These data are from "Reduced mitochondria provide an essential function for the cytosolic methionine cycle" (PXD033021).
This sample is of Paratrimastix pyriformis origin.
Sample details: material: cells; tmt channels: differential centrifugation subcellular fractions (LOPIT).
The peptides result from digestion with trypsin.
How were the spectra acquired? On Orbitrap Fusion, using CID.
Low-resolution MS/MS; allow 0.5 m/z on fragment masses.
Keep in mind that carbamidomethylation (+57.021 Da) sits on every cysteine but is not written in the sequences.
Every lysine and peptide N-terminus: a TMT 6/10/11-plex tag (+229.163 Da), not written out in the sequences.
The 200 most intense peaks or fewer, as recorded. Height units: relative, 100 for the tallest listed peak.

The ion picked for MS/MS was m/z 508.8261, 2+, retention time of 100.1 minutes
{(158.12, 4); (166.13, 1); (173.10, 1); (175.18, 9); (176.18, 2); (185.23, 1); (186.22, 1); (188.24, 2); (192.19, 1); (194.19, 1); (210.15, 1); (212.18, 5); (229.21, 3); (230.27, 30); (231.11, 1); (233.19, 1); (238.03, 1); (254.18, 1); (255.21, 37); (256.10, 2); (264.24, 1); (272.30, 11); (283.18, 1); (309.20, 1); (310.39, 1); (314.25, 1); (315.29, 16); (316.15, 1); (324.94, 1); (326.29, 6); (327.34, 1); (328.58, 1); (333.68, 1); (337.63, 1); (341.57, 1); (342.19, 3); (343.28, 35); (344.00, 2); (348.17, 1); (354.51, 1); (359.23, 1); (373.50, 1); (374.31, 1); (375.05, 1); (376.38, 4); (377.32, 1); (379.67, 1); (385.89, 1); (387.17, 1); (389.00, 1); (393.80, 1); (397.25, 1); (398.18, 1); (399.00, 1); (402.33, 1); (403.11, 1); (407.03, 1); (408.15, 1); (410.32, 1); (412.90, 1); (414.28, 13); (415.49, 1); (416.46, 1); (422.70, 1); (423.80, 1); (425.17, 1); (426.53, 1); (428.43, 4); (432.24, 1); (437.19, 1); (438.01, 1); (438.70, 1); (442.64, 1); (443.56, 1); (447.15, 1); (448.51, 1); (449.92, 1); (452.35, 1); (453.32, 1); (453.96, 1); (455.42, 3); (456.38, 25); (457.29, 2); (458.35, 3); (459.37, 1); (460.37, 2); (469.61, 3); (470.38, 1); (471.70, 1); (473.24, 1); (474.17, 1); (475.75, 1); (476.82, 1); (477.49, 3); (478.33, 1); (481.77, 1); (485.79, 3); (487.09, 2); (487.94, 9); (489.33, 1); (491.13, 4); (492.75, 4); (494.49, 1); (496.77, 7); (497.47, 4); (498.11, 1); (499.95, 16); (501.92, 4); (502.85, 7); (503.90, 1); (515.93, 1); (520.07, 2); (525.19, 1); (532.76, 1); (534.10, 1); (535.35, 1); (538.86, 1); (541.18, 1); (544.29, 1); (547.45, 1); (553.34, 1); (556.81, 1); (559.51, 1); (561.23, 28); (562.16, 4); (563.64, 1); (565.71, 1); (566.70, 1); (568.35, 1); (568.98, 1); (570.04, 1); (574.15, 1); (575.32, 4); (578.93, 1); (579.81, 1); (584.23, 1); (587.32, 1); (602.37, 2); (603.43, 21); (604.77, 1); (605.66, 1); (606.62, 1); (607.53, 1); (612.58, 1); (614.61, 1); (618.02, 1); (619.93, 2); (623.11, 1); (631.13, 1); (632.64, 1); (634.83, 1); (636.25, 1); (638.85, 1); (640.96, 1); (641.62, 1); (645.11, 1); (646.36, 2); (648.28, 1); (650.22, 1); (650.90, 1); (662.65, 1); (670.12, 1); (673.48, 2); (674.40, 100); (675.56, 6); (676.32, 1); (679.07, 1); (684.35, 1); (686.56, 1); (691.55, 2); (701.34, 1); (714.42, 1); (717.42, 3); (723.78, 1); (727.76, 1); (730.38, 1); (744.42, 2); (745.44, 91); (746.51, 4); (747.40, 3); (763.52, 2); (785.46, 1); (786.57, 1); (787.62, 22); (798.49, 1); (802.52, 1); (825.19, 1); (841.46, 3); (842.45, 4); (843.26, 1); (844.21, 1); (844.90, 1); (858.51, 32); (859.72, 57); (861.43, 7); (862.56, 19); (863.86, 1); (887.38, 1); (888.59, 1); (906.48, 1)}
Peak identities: y1 = 175.18, y2 = 272.30, y4 = 414.28, y5 = 561.23, y6 = 674.40, b2 = 456.38, b3 = 603.43, b5 = 745.44, b6 = 842.45, y1-17 = 158.12, y2-17 = 255.21, y3-17 = 326.29, a1 = 315.29, a2 = 428.43, b1 or y3 = 343.28, parent-18^2 = 499.95, b2 isotope = 457.29, y5 isotope = 562.16, y6 isotope = 675.56, b5 isotope = 746.51, b6 isotope = 843.26
Suggested sequence: LLFAAPR
Certainty: 0.99
Other candidates: nothing close
Molecular formula: C46[13C]4H82N11[15N]O10
Calculated mass: 1015.6381 Da
Bonds covered: 5 of 6
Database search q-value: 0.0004
Protein match: Beta-lactamase (PAPYR_4976, A0ABQ8UL67)
Location: 327-333
Organism: Paratrimastix pyriformis
Residues the ladder does not order: none